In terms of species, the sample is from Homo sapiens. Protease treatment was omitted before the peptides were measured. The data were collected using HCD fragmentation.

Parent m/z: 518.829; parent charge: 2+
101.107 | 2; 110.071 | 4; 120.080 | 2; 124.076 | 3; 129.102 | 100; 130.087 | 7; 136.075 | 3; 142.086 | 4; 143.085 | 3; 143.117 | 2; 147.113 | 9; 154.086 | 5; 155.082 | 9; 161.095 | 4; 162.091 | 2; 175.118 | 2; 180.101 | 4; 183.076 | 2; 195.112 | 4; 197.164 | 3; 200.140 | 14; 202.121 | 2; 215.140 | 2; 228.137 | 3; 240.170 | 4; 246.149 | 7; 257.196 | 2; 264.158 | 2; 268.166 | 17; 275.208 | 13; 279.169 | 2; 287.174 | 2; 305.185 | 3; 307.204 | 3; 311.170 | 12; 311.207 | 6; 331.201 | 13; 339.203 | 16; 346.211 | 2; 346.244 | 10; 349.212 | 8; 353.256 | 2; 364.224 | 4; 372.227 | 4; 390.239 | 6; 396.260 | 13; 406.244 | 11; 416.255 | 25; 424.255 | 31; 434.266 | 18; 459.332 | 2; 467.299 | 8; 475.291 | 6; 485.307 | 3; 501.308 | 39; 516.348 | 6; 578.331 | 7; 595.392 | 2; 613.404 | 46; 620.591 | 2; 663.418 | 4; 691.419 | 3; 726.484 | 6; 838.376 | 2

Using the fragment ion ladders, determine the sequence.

Charge 2+ and m/z 518.829 put the neutral mass of the precursor at 1035.643 Da.

Reading the y ions from the C-terminus, with water plus a proton (19.018) as the start:
y1 147.113: +128.095 = K
y2 275.208: +128.095 = K
y3 346.244: +71.036 = A
y4 459.332: +113.088 = L/I
y5 516.348: +57.016 = G
y6 613.404: +97.056 = P
y7 726.484: +113.080 = L/I
Taking the last y ion from MH+ leaves 310.17 = a gap, not read here

b series from the N-terminal end, starting value H+ (1.007):
b? 183.076: +182.069 = a gap, not read here
b? 311.170: +128.094 = K
b? 424.255: +113.085 = L/I
b? 578.331: +154.076 = a gap (could be G + P, in either order)
b? 691.419: +113.088 = L/I
MH+ minus water minus the last b ion: 327.22 = a gap, not read here

Putting the steps together: {182.069}KLPGLAKK. This is not a full sequence. Mass does not tell L from I, so L stands for either.

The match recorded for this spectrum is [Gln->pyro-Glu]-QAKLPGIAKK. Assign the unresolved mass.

The gap of 182.069 is [Gln->pyro-Glu]-QA, calculated 182.069.
The whole peptide comes to 1035.644 Da, against 1035.643 measured.

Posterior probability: 99%
Peaks accounted for:
| m/z | ion |
|---|---|
| 101.107 | imm. K |
| 129.102 | y1-H2O |
| 130.087 | y1-NH3 |
| 147.113 | y1 |
| 155.082 | a2 |
| 183.076 | b2 |
| 257.196 | y2-H2O |
| 268.166 | int. LPG |
| 275.208 | y2 |
| 307.204 | y6^2 |
| 311.170 | b3 |
| 339.203 | int. PGIA |
| 346.211 | b7^2 |
| 346.244 | y3 |
| 396.260 | a4 |
| 406.244 | b4-H2O |
| 424.255 | b4 |
| 459.332 | y4 |
| 467.299 | int. PGIAK |
| 516.348 | y5 |
| 578.331 | b6 |
| 613.404 | y6 |
| 663.418 | a7 |
| 691.419 | b7 |
| 726.484 | y7 |